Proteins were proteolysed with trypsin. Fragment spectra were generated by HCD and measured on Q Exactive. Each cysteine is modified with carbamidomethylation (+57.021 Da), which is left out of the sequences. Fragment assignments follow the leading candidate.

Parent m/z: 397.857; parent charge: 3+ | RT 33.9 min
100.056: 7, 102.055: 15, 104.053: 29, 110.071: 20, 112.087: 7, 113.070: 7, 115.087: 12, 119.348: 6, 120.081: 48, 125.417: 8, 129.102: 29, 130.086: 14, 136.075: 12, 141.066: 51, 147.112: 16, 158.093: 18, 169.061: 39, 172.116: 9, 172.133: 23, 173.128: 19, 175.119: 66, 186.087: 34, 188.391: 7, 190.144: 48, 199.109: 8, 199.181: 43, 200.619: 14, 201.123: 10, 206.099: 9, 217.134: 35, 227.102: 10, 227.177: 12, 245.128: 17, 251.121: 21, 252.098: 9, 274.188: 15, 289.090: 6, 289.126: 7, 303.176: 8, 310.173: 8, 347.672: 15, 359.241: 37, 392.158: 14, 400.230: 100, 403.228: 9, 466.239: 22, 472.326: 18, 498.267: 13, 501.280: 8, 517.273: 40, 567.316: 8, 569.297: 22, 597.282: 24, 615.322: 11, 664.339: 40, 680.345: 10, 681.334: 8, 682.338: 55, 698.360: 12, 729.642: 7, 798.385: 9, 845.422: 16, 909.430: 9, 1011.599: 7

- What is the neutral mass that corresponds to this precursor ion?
  The calculation (m/z − 1.00728) × 3 returns 1190.549 Da.

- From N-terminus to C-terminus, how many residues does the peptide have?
  It contains 10 residues.

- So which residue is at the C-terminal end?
  Arginine, written R.

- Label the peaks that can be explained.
  175.12 -> y1 +R, 303.18 -> y2 +Q, 400.23 -> y3 +P, 200.62 -> y3^2, 501.28 -> y4 +T, 615.32 -> y5 +N, 909.43 -> y7 +FM[Oxidation], 186.09 -> b2 +AN, 698.36 -> y6-64, 845.42 -> y7-64, 169.06 -> b2-17, 158.09 -> a2, 104.05 -> imm M, 112.09 -> imm R-17, 120.08 -> imm F

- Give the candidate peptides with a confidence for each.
  ANPFM[Oxidation]NTPQR, 0.99